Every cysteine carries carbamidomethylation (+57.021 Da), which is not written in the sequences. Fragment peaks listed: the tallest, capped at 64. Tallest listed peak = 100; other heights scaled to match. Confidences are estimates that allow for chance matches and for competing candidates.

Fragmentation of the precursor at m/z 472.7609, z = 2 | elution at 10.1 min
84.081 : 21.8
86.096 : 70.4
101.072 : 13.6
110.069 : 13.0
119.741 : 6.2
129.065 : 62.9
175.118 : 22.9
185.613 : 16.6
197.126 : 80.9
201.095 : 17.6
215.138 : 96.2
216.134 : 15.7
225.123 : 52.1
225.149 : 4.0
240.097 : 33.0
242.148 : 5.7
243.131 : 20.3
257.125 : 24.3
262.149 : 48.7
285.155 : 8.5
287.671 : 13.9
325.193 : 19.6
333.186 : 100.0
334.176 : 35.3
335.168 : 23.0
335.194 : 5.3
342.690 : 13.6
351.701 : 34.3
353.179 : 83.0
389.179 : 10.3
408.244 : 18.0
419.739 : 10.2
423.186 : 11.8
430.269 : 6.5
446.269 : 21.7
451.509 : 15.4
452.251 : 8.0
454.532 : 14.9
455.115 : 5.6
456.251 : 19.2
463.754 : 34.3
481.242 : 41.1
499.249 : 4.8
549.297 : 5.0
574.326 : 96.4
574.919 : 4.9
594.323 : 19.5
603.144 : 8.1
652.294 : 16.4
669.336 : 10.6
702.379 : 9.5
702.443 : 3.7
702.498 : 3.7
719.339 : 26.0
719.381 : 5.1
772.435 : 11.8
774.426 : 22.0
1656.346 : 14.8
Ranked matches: {"ELQQLASR": "very strong"}
PTMs: none | Formula: C39H69N13O14 | Monoisotopic mass: 943.5087 Da | Mass error: -1.5 ppm | Share of listed intensity explained: 58% | From protein: Sperm acrosome developmental regulator (TSC22D4, A0A3Q2GUM4) | Species: Equus caballus | Order taken from the database: none
Peak assignments:
  86.096 Imm-L/I
  175.118 y1
  215.138 a2
  225.123 b2-18
  242.148 internal-LQ
  243.131 b2
  257.125 internal-QQ
  262.149 y2
  287.671 y5^2
  333.186 y3
  342.690 y6-18^2
  351.701 y6^2
  353.179 b3-18
  408.244 y7^2
  446.269 y4
  463.754 precursor-18^2
  481.242 b4-18
  499.249 b4
  574.326 y5
  594.323 b5-18
  702.379 y6

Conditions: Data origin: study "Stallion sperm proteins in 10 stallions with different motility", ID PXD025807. Sample: Equus caballus. Conditions of this sample: material: spermatozoa; method: reversed-phase UHPLC, positive ESI, Q-TOF, auto MS/MS, label-free. The digestion used trypsin. Precursors were fragmented using CID.